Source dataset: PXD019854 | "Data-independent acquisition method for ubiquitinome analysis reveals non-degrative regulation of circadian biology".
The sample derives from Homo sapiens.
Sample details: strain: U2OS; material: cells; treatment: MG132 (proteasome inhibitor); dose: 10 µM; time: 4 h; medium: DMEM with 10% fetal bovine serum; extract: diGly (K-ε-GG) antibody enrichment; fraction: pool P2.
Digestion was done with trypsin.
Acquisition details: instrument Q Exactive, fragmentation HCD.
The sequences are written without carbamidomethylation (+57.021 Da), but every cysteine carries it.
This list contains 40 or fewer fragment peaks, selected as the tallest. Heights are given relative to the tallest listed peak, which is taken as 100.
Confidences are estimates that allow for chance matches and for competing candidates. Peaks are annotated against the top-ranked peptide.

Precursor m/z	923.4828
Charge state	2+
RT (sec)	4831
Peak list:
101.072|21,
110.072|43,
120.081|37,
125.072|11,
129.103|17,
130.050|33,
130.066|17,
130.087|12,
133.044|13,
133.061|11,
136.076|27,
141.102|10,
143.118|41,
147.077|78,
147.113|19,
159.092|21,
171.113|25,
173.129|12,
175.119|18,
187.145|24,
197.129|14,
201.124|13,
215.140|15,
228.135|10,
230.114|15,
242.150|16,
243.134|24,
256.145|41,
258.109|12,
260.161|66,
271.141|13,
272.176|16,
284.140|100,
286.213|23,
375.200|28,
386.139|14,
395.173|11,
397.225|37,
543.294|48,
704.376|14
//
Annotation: 101.072 imm Q; 120.081 imm F; 130.050 y1-NH3+; 143.118 a2+; 147.077 y1+; 159.092 imm W; 171.113 b2+; 242.150 y2-H2O+; 243.134 y2-NH3+; 260.161 y2+; 397.225 int PWI; 543.294 y4+; 704.376 b6+
Best match: GLSK[GG]GFGLATQEPWIQ - 0.75
Measured neutral mass: 1844.951 Da